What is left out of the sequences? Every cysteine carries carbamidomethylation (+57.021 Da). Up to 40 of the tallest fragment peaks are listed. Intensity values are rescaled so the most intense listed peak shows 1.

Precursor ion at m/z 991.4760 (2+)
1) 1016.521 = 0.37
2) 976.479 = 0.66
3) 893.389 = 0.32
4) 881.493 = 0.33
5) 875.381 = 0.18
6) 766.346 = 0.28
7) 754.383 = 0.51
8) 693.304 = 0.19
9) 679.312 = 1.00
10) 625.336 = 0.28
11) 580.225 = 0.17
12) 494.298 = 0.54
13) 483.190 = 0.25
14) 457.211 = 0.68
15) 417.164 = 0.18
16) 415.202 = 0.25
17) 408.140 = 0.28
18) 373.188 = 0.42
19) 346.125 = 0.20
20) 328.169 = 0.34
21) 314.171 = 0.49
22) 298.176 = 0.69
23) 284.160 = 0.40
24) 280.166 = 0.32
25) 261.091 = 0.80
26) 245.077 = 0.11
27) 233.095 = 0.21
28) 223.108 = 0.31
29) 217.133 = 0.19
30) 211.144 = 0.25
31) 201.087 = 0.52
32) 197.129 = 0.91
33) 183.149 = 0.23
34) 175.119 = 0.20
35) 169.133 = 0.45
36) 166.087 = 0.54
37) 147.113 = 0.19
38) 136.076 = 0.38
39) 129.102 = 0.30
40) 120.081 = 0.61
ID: AELATDEYIPLSPVMEGF [very high, 99%]
Modified residues: none
Bond coverage: 9 of 17
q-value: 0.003
Neutral mass: 1980.937 Da
Termini: one end was not made by the enzyme
Matched peaks: 120.081: immonium F, 136.076: immonium Y, 166.087: y1, 201.087: b2, 223.108: y2, 280.166: int. PLS-H2O, 284.160: int. SPV, 298.176: int. PLS, 314.171: b3, 328.169: int. PVM, 346.125: int. TDE, 408.140: int. DEY, 415.202: int. SPVM, 417.164: int. ATDE, 457.211: int. PVME, 483.190: y4, 494.298: int. PLSPV, 625.336: int. PLSPVM, 679.312: y6, 766.346: y7, 875.381: b8-H2O, 893.389: b8, 976.479: y9

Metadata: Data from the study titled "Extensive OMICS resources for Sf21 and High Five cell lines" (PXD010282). The study's record names Spodoptera frugiperda and Trichoplusia ni. Sample details: strain: Sf21; material: cells; extract: tryptic peptides, high pH reversed-phase prefractionated; method: MaxQuant Andromeda peak list, HCD FTMS. Proteins were digested with trypsin. The software merged each recognised isotope cluster into one peak at charge 1.